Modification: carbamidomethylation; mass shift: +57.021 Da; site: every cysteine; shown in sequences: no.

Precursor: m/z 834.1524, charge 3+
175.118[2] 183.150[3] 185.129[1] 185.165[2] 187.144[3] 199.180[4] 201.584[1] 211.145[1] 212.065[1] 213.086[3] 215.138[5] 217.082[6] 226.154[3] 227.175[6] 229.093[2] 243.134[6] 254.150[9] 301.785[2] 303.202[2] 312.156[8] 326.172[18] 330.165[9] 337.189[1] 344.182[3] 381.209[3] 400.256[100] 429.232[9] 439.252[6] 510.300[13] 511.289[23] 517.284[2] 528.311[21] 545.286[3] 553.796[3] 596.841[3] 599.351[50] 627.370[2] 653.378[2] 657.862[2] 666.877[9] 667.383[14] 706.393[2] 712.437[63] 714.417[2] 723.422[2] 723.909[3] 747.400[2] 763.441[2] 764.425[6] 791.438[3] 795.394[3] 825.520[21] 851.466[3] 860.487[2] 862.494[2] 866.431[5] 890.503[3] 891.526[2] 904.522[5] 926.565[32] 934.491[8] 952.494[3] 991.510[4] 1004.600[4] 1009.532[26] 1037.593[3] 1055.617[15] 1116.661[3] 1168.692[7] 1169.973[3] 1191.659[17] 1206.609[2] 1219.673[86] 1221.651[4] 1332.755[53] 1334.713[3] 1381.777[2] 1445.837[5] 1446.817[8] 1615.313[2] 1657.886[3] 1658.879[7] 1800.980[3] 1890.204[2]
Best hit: N[Deamidated]TIVVVHSTGPIILETILAQPGVK 98%
Theoretical neutral mass: 2499.4312 Da | Matched intensity: 83% | Backbone bonds with an ion: 18 of 23 | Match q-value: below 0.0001 | Species: Sordaria macrospora
Peak identities:
int. PI-CO: 183.150
int. LA: 185.129
int. TI-CO: 187.144
int. II-CO: 199.180
int. PI: 211.145
int. TI: 215.138
b2: 217.082
int. II: 227.175
int. LE: 243.134
int. PGV: 254.150
y3: 303.202
b3-H2O: 312.156
int. LET-H2O: 326.172
b3: 330.165
int. LET: 344.182
y4: 400.256
b4: 429.232
b5-H2O: 510.300
y5-NH3: 511.289
b5: 528.311
b11-NH3^2+: 545.286
b11^2+: 553.796
y6: 599.351
b6: 627.370
b13^2+: 666.877
y7: 712.437
b14-H2O^2+: 714.417
b14^2+: 723.422
b7-NH3: 747.400
b7: 764.425
y8: 825.520
b8: 851.466
y17-NH3^2+: 860.487
y9: 926.565
b9-H2O: 934.491
b10-H2O: 991.510
b10: 1009.532
y10-H2O: 1037.593
y10: 1055.617
y11: 1168.692
b12: 1219.673
b13: 1332.755
b14: 1445.837
b16-NH3: 1658.879

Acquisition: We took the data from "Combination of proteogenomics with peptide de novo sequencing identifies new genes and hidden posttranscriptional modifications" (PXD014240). Species: Sordaria macrospora. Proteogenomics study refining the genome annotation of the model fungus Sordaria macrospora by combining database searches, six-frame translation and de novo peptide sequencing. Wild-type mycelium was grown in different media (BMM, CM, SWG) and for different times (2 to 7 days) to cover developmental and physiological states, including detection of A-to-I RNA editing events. Recorded for this sample: strain: R19027 (wild type); genotype: wild type; genome: PRJNA391581; material: mycelium; time: 7 days; medium: BMM liquid medium; method: trypsin digestion, pH 8. Peptides were generated by digestion with trypsin.